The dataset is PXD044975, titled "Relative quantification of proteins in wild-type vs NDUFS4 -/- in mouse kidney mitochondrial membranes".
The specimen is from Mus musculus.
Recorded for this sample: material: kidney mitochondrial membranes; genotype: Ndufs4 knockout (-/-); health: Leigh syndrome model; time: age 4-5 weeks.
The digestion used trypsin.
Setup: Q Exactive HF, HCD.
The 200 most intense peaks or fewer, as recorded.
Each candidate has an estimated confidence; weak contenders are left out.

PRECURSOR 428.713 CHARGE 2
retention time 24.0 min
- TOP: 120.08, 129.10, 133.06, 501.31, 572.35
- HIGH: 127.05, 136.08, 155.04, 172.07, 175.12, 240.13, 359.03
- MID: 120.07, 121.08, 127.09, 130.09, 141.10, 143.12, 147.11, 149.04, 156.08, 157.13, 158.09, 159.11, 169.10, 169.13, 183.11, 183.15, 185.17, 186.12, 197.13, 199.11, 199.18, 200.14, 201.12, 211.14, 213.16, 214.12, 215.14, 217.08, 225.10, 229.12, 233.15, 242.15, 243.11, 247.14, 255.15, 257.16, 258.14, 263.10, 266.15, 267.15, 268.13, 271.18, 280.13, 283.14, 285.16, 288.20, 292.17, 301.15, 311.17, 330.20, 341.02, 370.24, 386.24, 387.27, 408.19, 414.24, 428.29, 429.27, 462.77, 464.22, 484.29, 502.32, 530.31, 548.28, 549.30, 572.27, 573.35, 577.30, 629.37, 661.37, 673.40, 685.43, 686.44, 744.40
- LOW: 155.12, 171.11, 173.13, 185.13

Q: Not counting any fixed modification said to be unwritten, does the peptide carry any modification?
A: No, none.

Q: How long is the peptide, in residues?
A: 7 residues.

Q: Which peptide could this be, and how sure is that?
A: {"KGDIYFN": 0.95}

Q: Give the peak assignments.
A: 120.08 (imm. F), 121.08 (imm. F iso1), 133.06 (y1), 136.08 (imm. Y), 169.10 (b2-17), 186.12 (b2), 199.11 (b4-17^2), 263.10 (y2-17), 280.13 (y2), 283.14 (b3-18), 301.15 (b3), 386.24 (a4), 414.24 (b4), 549.30 (a5), 577.30 (b5)

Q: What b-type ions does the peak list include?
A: b2, b3, b4 and b5.

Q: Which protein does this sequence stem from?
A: Long-chain fatty acid transport protein 2 (Slc27a2, O35488), residues 456 to 462.

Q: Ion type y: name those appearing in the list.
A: y1 and y2.